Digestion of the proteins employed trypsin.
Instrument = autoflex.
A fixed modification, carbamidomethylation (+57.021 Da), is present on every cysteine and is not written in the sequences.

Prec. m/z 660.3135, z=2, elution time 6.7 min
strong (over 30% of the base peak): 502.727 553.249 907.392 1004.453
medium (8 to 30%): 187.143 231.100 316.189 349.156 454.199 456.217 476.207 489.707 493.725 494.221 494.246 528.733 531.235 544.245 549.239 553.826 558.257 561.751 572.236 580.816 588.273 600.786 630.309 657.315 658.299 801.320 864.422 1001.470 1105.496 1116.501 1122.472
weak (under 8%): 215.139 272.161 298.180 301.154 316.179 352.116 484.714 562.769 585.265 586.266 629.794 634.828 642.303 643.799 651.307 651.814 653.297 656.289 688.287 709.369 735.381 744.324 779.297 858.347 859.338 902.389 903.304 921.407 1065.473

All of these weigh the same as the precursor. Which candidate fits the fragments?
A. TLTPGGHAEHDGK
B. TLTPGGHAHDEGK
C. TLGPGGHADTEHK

A, which is TLTPGGHAEHDGK.

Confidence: 0.99
Interpreted peaks: a2 (187.143) | b2 (215.139) | b3-H2O (298.180) | y3-H2O (301.154) | b3 (316.189) | y9++ (454.199) | y4 (456.217) | y10-H2O++ (493.725) | y10-NH3++ (494.221) | y10++ (502.727) | y11-H2O++ (544.245) | internal-PGGHAE (549.239) | y11++ (553.249) | y5 (585.265) | y12-H2O++ (600.786) | prec-H2O++ (651.307) | prec-NH3++ (651.814) | y6 (656.289) | b8 (735.381) | b9 (864.422) | y9 (907.392) | b10 (1001.470) | y10 (1004.453) | y11 (1105.496) | b11 (1116.501)